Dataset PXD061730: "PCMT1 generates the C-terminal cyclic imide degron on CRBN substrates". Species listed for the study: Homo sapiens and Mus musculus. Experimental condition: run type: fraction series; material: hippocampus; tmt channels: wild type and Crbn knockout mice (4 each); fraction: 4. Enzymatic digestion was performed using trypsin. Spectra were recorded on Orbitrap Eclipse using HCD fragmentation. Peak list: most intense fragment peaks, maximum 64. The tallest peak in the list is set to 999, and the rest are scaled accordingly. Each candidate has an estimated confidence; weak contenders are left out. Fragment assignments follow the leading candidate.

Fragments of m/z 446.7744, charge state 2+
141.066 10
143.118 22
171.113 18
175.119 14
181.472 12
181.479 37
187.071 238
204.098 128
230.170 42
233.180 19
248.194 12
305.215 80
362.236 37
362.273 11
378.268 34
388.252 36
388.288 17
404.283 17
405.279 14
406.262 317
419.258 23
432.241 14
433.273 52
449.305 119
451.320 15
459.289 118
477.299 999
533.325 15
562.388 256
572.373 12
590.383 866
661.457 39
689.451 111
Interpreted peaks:
143.118 → internal LG-CO
171.113 → internal LG
305.215 → cleaved tag
378.268 → a1
406.262 → b1
449.305 → a2
459.289 → b2-H2O
477.299 → b2
562.388 → a3
572.373 → b3-H2O
590.383 → b3
Best hit: [+304.2071]-TALLGGG (confidence 15%); or [+304.2071]-TALIGGG (confidence 15%)
Observed mass: 891.534 Da